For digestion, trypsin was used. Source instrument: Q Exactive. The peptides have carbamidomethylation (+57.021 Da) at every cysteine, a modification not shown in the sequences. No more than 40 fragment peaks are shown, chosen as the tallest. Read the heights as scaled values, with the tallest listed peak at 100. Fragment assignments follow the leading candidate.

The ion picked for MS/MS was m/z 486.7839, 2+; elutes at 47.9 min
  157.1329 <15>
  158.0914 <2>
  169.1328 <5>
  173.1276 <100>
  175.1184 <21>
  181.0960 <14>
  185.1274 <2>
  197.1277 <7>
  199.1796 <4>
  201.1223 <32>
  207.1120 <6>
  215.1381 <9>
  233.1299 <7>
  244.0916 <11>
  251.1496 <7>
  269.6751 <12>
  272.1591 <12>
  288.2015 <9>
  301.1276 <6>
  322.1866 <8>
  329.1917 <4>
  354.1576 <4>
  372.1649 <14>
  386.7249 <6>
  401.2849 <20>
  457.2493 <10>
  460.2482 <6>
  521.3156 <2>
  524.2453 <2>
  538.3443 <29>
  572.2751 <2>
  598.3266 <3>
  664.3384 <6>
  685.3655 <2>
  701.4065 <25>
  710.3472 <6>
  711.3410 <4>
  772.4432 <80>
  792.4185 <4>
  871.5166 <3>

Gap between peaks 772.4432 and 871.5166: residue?
The gap amounts to 99.0734; the matching residue is valine (V) at residue mass 99.0684.

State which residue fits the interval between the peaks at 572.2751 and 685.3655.
The distance between the peaks is 113.0904, which fits the residue mass of leucine or isoleucine (L/I), 113.0841.

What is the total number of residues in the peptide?
Residue count: 8.

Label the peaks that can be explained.
175.1184: y1+ +R; 288.2015: y2+ +L; 401.2849: y3+ +L; 538.3443: y4+ +H; 269.6751: y4++; 701.4065: y5+ +Y; 772.4432: y6+ +A; 386.7249: y6++; 871.5166: y7+ +V; 201.1223: b2+ +TV; 272.1591: b3+ +A; 572.2751: b5+ +YH; 685.3655: b6+ +L; 158.0914: y1-NH3+; 521.3156: y4-NH3+; 173.1276: a2+; 251.1496: internal HL; 301.1276: internal YH; 372.1649: internal AYH

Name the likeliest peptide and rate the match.
TVAYHLLR - confident

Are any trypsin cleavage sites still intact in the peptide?
Count: 0.

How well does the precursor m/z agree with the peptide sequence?
With a calculated m/z of 486.7849, the error comes to -2.1 ppm.

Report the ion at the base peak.
The peak at m/z 173.1276 belongs to a2+, i.e. the first 2 residues (TV), charge 1+, minus CO.